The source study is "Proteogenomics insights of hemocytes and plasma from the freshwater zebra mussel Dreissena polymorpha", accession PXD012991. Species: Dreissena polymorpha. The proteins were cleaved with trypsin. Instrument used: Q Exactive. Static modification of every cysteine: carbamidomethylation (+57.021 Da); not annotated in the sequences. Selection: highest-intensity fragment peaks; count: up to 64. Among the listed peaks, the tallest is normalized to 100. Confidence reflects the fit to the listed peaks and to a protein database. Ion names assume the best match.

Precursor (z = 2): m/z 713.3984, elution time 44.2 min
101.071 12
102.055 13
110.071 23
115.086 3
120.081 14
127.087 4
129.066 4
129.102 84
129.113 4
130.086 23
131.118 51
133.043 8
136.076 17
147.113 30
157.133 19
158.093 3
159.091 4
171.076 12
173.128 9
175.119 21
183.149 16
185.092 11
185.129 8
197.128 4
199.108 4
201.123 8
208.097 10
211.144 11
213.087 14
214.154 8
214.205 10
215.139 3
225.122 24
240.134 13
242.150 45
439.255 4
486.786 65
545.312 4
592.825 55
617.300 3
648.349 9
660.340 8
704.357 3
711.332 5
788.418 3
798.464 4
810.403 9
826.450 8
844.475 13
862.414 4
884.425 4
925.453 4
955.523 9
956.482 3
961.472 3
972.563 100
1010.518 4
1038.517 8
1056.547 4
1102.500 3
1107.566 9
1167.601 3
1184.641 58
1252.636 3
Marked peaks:
147.11 y(1)
972.56 y(9)
486.79 y(9)^2
1184.64 y(11)
592.83 y(11)^2
242.15 b(2)
129.10 y(1)-H2O
130.09 y(1)-NH3
225.12 b(2)-NH3
214.15 a(2)
185.09 internal PS
213.09 internal PD
101.07 imm. Q
120.08 imm. F
129.11 imm. R
Peptide: LQPDPARFPSGIK
Confidence: 0.85
Alternatives: none in contention
Calculated monoisotopic mass: 1424.7776 Da
Cleavages seen: 3 of 12
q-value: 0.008
From protein: Alpha-galactosidase (DPMN_107322, A0A9D4K6V2)
Location: 103-115
Measured neutral mass: 1424.782 Da
Order not fixed by the main ion series: L1-Q2, P3-D4, P5-I12